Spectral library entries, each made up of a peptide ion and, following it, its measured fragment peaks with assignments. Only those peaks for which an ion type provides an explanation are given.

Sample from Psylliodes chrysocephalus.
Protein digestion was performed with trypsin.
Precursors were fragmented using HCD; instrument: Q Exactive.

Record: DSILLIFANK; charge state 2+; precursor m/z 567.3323
84.08 / 3 "imm(K-NH3)"
86.10 / 100 "imm(L/I)"
120.08 / 17 "imm(F)"
129.10 / 10 "y1-H2O"
130.09 / 5 "y1-NH3"
147.11 / 11 "y1"
173.13 / 3 "int(SI-CO)"
175.07 / 4 "a2"
201.12 / 6 "int(SI)"
203.07 / 5 "b2"
244.13 / 2 "y2-NH3"
261.16 / 9 "y2"
288.16 / 2 "a3"
298.14 / 18 "b3-H2O"
315.17 / 2 "y3-NH3"
316.15 / 11 "b3"
332.19 / 8 "y3"
374.24 / 2 "int(LIF)"
411.22 / 6 "b4-H2O"
429.23 / 6 "b4"
479.26 / 10 "y4"
592.35 / 10 "y5"
705.43 / 13 "y6"
818.51 / 11 "y7"
P(correct): 99%

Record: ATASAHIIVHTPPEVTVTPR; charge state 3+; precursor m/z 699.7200
145.10 / 4 "a2"
155.08 / 5 "b2-H2O"
171.11 / 1 "int(TP-CO)"
173.09 / 5 "b2"
173.13 / 3 "int(VT-CO)"
175.12 / 5 "y1"
199.11 / 3 "int(TP)"
201.12 / 3 "int(VT)"
226.12 / 4 "b3-H2O"
255.14 / 3 "y2-NH3"
313.15 / 1 "b4-H2O"
367.17 / 1 "int(ASAH)"
373.22 / 3 "y3"
409.22 / 1 "int(SAHI)"
449.75 / 14 "y8++"
498.28 / 100 "y9++"
501.28 / 11 "b10++"
511.26 / 3 "a6"
539.26 / 8 "b6"
542.80 / 4 "b11-H2O++"
551.80 / 8 "b11++"
573.34 / 7 "y5"
608.33 / 4 "y11-H2O++"
652.34 / 9 "b7"
672.41 / 6 "y6"
693.72 / 22 "precursor-H2O+++"
765.43 / 9 "b8"
770.95 / 2 "y14-H2O++"
801.44 / 4 "y7"
839.47 / 4 "y15-H2O++"
848.47 / 3 "y15++"
864.49 / 16 "b9"
898.50 / 24 "y8"
954.02 / 2 "y18-H2O++"
963.03 / 3 "y18++"
995.55 / 34 "y9"
1001.55 / 7 "b10"
1084.59 / 6 "b11-H2O"
1096.59 / 5 "y10"
1102.60 / 10 "b11"
1215.64 / 3 "y11-H2O"
1233.65 / 3 "y11"
P(correct): 99%